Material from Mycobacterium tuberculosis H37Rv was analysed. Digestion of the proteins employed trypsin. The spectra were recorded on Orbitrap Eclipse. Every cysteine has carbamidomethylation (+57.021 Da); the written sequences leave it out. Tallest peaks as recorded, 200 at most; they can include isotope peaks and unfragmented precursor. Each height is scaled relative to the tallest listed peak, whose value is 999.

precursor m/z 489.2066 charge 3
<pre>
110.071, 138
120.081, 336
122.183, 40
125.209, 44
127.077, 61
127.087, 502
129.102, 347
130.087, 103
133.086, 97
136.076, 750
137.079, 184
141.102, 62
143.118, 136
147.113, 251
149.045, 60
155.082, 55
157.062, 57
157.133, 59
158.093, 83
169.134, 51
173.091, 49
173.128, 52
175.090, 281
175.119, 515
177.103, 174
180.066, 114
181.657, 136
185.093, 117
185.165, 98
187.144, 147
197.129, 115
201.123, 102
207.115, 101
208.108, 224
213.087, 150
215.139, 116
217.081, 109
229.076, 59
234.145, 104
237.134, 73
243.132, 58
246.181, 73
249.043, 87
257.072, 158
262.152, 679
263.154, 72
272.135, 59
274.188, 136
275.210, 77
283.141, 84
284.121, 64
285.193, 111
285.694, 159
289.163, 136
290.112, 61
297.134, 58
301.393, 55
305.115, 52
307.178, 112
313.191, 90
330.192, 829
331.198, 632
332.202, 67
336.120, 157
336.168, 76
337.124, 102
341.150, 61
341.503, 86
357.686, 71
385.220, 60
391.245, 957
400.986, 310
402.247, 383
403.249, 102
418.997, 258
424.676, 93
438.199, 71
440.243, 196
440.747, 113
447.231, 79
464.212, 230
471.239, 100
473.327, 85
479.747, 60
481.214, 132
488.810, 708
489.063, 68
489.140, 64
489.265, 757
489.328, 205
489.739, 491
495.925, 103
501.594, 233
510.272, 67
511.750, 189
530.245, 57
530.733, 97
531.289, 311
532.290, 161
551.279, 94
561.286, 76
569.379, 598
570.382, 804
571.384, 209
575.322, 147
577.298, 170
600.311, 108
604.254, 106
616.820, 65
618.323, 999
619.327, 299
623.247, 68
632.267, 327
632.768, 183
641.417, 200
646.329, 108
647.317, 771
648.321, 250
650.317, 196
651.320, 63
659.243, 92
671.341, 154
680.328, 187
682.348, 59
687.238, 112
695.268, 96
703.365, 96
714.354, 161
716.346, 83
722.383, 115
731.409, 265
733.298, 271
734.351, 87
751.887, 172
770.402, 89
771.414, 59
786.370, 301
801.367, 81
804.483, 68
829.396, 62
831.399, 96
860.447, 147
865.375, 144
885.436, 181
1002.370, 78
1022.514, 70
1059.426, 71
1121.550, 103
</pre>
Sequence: AMGFDDDHISDSR, probability 99%
PTMs: none
Elemental formula: C59H88N18O24S
Monoisotopic mass: 1464.5940 Da
Share of listed intensity explained: 12%
Protein match: Mycoketide-CoA synthase (pks12, I6XD69)
Neutral mass: 1464.598 Da
Order not fixed by the main ion series: A1-M2, G3-F4, S10-D11
Ions assigned: 110.071 = immonium H; 120.081 = immonium F; 158.093 = y1-NH3+; 175.090 = a2+; 175.119 = y1+; 262.152 = y2+; 263.154 = y2+ isotope; 357.686 = y6++; 464.212 = y4+; 577.298 = y5+; 632.267 = y11++; 632.768 = y11++ isotope; 714.354 = y6+; 1059.426 = y9+